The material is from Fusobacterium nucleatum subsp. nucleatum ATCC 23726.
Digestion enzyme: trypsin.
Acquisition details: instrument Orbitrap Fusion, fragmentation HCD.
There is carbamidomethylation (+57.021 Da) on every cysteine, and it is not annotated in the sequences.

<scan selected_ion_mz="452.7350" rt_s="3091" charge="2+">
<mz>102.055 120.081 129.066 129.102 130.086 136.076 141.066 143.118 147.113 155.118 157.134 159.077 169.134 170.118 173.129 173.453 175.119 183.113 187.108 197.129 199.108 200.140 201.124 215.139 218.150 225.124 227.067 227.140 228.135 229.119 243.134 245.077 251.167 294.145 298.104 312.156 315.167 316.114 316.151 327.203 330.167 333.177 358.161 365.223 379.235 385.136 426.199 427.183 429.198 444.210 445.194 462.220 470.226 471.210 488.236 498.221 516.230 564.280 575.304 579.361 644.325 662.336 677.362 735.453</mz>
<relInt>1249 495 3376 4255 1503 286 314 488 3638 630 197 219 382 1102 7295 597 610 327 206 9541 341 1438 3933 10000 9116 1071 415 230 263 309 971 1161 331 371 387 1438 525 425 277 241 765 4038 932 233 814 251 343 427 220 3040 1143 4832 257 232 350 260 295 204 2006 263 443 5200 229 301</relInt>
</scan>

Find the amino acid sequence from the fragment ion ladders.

Precursor at m/z 452.7350 and 2+, hence neutral mass 903.455 Da.

The y series goes from the C-terminus, and its starting value is water plus a proton (19.018):
y1 147.113: +128.095 = K
y2 218.150: +71.037 = A
y3 333.177: +115.027 = D
y4 462.220: +129.043 = E
y5 575.304: +113.084 = L/I
y6 662.336: +87.032 = S
What is left from the last y ion to MH+: 242.13 = a gap consistent with E + L/I, or K + N

b ions read from the N-terminal end; the starting point is a proton (1.007):
b2 243.134: +242.127 = a gap consistent with E + L/I, or K + N
b3 330.167: +87.033 = S

The steps fix <242.127>SLEDAK, where a mass stands for residues that they leave open. Each L may be isoleucine.

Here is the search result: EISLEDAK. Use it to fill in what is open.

242.127: EI, 242.127 by calculation
Total: 903.455 Da calculated, 903.455 Da from the precursor.

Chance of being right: 99%
Annotation: a2 at 215.139, y2 at 218.150, y6 at 662.336, y4 at 462.220, y1-H2O at 129.102, y3 at 333.177, y2-NH3 at 201.124, y1 at 147.113, y4-H2O at 444.210, y5 at 575.304, y1-NH3 at 130.086, y2-H2O at 200.140, b3-H2O at 312.156, a1 at 102.055, int. ED at 245.077, y4-NH3 at 445.194, b2-H2O at 225.124, b2 at 243.134, int. LED at 358.161, b3 at 330.167, y3-H2O at 315.167, y6-H2O at 644.325, int. EDA at 316.114, int. ED-H2O at 227.067, int. EDA-H2O at 298.104, y3-NH3 at 316.151, int. LEDA at 429.198
Likely interfering peptide: GIGVLYKR [z=2] - y1 at 175.119, b3 at 228.135, b4 at 327.203, y4 at 579.361, y6 at 735.453